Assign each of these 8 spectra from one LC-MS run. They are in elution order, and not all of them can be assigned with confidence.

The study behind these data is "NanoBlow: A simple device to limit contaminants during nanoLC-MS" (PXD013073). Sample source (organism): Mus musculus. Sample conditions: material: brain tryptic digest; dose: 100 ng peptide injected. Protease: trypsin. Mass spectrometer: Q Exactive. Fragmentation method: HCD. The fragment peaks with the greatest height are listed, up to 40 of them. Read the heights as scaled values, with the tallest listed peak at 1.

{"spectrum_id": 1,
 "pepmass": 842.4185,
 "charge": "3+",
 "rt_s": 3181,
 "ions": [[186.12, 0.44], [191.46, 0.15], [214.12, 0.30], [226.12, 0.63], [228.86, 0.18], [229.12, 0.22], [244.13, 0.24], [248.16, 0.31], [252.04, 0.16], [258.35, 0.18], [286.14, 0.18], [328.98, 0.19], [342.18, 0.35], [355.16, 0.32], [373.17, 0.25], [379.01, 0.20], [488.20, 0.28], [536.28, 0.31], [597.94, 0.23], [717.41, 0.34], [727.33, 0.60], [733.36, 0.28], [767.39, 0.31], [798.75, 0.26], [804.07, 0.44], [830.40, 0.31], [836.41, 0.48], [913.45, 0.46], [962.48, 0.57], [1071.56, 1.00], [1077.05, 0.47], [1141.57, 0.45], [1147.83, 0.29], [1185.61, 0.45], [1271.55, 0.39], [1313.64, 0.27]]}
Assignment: DKEDLVC[Carbamidomethyl]SAALHNPQESPATLTK via the M+1 peak
Match confidence: high, 85%
Could also be: none of these [very low, 15%]
Calculated monoisotopic mass: 2523.2275 Da | Intensity explained: 48% | Backbone bonds with an ion: 8 of 22 | Protein match: Reticulon-4 (Rtn4, Q99P72) | Protein positions: 313-335 | Measured neutral mass: 2524.234 Da (M+1 peak) | Stretches of unproven order: D1-K2, V6-H12, P14-E16, S17-L21, T22-K23
Annotation: b2-H2O at 226.12; internal DL at 229.12; b2 at 244.13; y2 at 248.16; b3-H2O at 355.16; b3 at 373.17; b4 at 488.20; y10(2+) at 536.28; y7 at 717.41; b13(2+) at 727.33; parent-NH3(3+) at 836.41; y18(2+) at 962.48; y10 at 1071.56; y11 at 1185.61

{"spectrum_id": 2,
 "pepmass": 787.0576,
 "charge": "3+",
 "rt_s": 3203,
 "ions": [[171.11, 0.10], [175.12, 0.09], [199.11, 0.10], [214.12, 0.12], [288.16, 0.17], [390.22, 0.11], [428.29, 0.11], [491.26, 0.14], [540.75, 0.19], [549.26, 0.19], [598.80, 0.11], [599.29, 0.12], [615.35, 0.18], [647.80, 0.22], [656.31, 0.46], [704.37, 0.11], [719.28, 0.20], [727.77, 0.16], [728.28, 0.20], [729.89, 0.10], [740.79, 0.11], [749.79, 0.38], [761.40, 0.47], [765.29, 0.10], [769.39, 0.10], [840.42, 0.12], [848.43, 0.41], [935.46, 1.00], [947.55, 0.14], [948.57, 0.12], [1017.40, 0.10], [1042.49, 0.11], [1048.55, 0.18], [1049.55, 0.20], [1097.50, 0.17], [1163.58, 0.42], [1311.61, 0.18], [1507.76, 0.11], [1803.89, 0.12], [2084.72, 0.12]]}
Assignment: TPVKEPN[Deamidated]SENVDISSGGGVTGWK
Match confidence: low, 55%
Could also be: TPVKEPNSEN[Deamidated]VDISSGGGVTGWK [very low, 30%]; none of these [very low, 15%]
Protein match: Ras-related protein Rab-10 (Rab10, P61027) | Protein positions: 174-196 | Measured neutral mass: 2358.151 Da
Annotation (first sequence): a2 at 171.11; b2 at 199.11; internal NV at 214.12; internal ISS at 288.16; y3 at 390.22; y4 at 491.26; b10-NH3(2+) at 540.75; b10(2+) at 549.26; b11(2+) at 598.80; b11(2+) 13C at 599.29; b12-NH3(2+) at 647.80; b12(2+) at 656.31; y7 at 704.37; y8 at 761.40; y9 at 848.43; y10 at 935.46; y11 at 1048.55; y11 13C at 1049.55; b10 at 1097.50; y12 at 1163.58; b12 at 1311.61

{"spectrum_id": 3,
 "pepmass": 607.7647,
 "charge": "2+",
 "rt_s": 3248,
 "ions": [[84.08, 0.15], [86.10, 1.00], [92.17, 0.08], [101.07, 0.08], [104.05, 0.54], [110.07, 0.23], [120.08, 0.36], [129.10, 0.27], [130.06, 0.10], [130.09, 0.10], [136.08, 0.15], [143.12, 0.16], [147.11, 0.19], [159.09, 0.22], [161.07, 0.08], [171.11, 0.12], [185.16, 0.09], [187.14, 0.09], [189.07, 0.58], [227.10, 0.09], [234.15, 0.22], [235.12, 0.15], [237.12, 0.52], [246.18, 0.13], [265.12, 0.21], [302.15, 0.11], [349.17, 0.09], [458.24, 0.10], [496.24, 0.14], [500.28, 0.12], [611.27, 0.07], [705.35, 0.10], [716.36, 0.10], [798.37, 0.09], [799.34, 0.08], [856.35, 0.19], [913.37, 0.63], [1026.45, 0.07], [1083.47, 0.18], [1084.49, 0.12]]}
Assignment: MGLGGGMDFDSK
Match confidence: very high, 99%
Calculated monoisotopic mass: 1213.5107 Da | Mass error: +3.4 ppm | Intensity explained: 66% | Backbone bonds with an ion: 10 of 11 | Protein match: NAD-dependent protein deacetylase sirtuin-2 (Sirt2, Q8VDQ8) | Protein positions: 301-312 | Measured neutral mass: 1213.515 Da | Stretches of unproven order: G6-M7
Annotation: Imm-K-NH3 at 84.08; Imm-L/I at 86.10; Imm-M at 104.05; Imm-F at 120.08; y1-H2O at 129.10; y1-NH3 at 130.09; internal GL-CO at 143.12; y1 at 147.11; a2 at 161.07; internal GL at 171.11; b2 at 189.07; y2 at 234.15; b3 at 302.15; y3 at 349.17; y4 at 496.24; y5 at 611.27; y7 at 799.34; y8 at 856.35; y9 at 913.37; y10 at 1026.45; y11 at 1083.47

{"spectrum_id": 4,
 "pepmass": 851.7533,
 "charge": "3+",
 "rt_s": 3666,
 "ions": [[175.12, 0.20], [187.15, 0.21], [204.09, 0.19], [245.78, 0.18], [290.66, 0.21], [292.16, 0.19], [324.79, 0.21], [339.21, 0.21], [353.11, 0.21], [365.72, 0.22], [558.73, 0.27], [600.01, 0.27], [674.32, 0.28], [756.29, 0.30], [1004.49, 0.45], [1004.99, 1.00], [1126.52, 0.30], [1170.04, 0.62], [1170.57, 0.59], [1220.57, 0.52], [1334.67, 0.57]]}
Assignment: ITSEN[Deamidated]PDEGFKPSSGTVQELNFR
Match confidence: moderate, 80%
Could also be: none of these [very low, 20%]
Measured neutral mass: 2552.238 Da
Annotation: y1 at 175.12; a2 at 187.15; internal PDEGFK at 674.32; y18(2+) at 1004.49; y18(2+) 13C at 1004.99; y20(2+) at 1126.52; y21(2+) at 1170.04; y22(2+) at 1220.57; y12 at 1334.67

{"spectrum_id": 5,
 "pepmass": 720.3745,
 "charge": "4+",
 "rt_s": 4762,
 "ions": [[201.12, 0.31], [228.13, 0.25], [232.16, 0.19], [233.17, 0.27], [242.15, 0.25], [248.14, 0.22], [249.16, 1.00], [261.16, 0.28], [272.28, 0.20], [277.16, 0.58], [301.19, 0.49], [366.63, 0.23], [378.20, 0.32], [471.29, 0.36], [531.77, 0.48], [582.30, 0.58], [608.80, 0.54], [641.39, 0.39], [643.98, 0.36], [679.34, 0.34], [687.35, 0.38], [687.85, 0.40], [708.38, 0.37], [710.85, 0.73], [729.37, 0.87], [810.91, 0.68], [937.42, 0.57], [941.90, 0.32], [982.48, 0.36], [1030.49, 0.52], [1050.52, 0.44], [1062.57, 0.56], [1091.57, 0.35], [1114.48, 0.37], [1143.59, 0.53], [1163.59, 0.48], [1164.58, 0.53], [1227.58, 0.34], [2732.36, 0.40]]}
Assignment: TPPQRPPPQGC[Carbamidomethyl]LQYILDC[Carbamidomethyl]NGIAVGPK via the M+2 peak
Match confidence: high, 90%
Calculated monoisotopic mass: 2875.4473 Da | Intensity explained: 29% | Backbone bonds with an ion: 8 of 25 | Protein match: Isoform IIb of Synapsin-2 (Syn2, Q64332-2) | Protein positions: 449-474 | Measured neutral mass: 2877.469 Da (M+2 peak) | Stretches of unproven order: T1-C11, L12-Q13, D17-N19, G20-I21, A22-V23, G24-K26
Annotation: internal AVG at 228.13; internal GIA at 242.15; y3 at 301.19; y5 at 471.29; b11(2+) at 608.80; y7 at 641.39; b13(2+) at 729.37; b14(2+) at 810.91; y10 at 1030.49; y11 at 1143.59

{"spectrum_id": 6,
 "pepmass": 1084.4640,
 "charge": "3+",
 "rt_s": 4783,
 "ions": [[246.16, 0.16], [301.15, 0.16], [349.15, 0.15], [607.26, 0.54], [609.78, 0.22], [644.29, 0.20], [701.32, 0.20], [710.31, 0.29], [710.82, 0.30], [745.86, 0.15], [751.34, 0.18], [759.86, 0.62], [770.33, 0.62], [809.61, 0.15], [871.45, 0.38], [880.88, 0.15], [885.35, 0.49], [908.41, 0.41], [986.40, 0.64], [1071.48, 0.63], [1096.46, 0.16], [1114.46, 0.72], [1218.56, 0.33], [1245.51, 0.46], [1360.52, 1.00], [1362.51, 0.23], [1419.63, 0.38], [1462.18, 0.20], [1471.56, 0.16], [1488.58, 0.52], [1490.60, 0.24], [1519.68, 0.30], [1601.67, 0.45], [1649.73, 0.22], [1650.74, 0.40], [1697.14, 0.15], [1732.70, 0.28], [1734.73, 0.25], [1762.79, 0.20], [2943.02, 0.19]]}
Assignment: VSQGHNGDLYFSNVMLQDMQTDYSC[Carbamidomethyl]NAR via the M+1 peak
Match confidence: high, 85%
Could also be: none of these [very low, 15%]
Calculated monoisotopic mass: 3249.3914 Da | Intensity explained: 80% | Backbone bonds with an ion: 15 of 27 | Protein match: Neurofascin (Nfasc, Q810U3) | Protein positions: 189-216 | Measured neutral mass: 3250.370 Da (M+1 peak) | Stretches of unproven order: V1-L9, S12-N13, S24-N26, A27-R28
Annotation: y2 at 246.16; internal SNV at 301.15; internal FSN at 349.15; y5 at 607.26; b11(2+) at 609.78; b12-H2O(2+) at 644.29; b13-H2O(2+) at 701.32; b13(2+) at 710.31; b14-NH3(2+) at 751.34; b14(2+) at 759.86; y6 at 770.33; y7 at 885.35; b9 at 908.41; y8 at 986.40; b10 at 1071.48; y9-H2O at 1096.46; y9 at 1114.46; b11 at 1218.56; y10 at 1245.51; y11 at 1360.52; b13 at 1419.63; y12-NH3 at 1471.56; y12 at 1488.58; y13 at 1601.67; b15 at 1649.73; b15 13C at 1650.74; y14 at 1732.70; b16 at 1762.79

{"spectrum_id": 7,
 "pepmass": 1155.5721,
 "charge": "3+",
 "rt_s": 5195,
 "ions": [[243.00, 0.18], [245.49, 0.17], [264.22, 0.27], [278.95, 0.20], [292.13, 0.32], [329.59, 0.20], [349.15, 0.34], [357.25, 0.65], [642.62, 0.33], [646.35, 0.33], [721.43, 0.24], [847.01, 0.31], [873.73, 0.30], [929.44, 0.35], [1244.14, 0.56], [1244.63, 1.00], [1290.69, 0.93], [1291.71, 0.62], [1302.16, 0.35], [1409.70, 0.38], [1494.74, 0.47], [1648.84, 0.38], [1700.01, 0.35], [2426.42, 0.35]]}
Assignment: GQYQGLSQDPNSLSNLDQDLPN[Deamidated]NMIHQVPIK
Match confidence: very low, 35%
Could also be: GQYQGLSQDPNSLSNLDQDLPNN[Deamidated]MIHQVPIK [very low, 30%]; GQYQGLSQDPN[Deamidated]SLSNLDQDLPNNMIHQVPIK [very low, 5%]; GQYQGLSQDPNSLSN[Deamidated]LDQDLPNNMIHQVPIK [very low, 5%]; none of these [very low, 25%]
Measured neutral mass: 3463.694 Da
Annotation (first sequence): internal QY at 292.13; b3 at 349.15; y3 at 357.25; y11(2+) at 646.35; y6 at 721.43; y22(2+) at 1244.63; y11 at 1291.71; y23(2+) at 1302.16; y25(2+) at 1409.70; y27(2+) at 1494.74

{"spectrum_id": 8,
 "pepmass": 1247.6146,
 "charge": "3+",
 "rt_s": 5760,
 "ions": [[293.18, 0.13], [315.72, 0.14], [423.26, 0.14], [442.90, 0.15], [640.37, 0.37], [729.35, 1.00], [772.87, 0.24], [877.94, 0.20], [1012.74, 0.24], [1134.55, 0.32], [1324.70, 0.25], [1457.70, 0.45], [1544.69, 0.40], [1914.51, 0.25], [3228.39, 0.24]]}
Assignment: APM[Oxidation]PLLPSPPPPEPESSEDPISPPEPQDLSSSIC[Carbamidomethyl]K via the M+2 peak
Match confidence: low, 40%
Could also be: APMPLLPSPPPPEP[Oxidation]ESSEDPISPPEPQDLSSSIC[Carbamidomethyl]K via the M+2 peak [very low, 10%]; none of these [low, 50%]
Measured neutral mass: 3739.822 Da (M+2 peak)
Annotation (first sequence): y13(2+) at 729.35; y14(2+) at 772.87; y16(2+) at 877.94; y10 at 1134.55; y13 at 1457.70